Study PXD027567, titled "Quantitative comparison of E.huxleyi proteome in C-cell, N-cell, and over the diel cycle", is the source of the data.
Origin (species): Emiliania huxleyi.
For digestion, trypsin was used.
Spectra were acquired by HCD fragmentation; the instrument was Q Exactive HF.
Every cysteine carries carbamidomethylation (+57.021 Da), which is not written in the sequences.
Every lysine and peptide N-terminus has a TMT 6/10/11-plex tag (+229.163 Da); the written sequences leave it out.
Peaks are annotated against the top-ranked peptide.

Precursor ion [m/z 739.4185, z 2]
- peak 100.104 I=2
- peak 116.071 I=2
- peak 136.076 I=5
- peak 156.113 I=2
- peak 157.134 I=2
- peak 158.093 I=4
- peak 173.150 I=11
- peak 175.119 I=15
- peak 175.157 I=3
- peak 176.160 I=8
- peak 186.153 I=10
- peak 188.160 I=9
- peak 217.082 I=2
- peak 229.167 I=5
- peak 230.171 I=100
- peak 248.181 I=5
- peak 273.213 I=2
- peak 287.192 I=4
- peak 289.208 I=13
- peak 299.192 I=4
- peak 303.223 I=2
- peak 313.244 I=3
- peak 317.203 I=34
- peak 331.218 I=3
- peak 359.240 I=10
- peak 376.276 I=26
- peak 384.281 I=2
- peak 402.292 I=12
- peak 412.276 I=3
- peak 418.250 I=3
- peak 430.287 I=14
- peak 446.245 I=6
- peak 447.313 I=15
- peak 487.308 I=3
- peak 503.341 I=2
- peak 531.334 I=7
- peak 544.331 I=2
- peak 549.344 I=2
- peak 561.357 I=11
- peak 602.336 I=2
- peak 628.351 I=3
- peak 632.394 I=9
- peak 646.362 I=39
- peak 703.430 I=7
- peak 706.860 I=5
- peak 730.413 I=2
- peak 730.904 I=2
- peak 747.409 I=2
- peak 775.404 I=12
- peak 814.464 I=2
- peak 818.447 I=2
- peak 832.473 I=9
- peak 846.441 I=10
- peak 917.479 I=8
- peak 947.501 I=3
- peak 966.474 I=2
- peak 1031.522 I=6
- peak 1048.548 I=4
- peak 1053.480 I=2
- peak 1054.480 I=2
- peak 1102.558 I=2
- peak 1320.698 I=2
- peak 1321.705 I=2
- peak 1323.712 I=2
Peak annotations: 217.082 internal TD, 230.171 tag ion, 289.208 a1, 317.203 b1, 376.276 y1, 402.292 a2, 412.276 b2-H2O, 430.287 b2, 447.313 y2, 503.341 a3, 531.334 b3, 544.331 y3-NH3, 561.357 y3, 628.351 b4-H2O, 632.394 y4, 646.362 b4, 703.430 y5, 730.413 parent-H2O^2+, 730.904 parent-NH3^2+, 747.409 a5, 775.404 b5, 814.464 y6-H2O, 818.447 a6, 832.473 y6, 846.441 b6, 917.479 b7, 947.501 y7, 1031.522 b8, 1048.548 y8, 1102.558 b9
Top candidate: SLTDEAANAK (almost certain, 99%)
Mods: only the fixed ones | Chemical formula: C57[13C]8H110N14[15N]2O22 | Theoretical neutral mass: 1476.8190 Da | Precursor error: +2.4 ppm | Intensity explained: 72% | Protein: Uncharacterized protein (EMIHUDRAFT_435279, R1EQ84) | Residues: 12-21 | Organism: Emiliania huxleyi | Observed mass: 1476.822 Da | Residues whose order the peaks leave open: none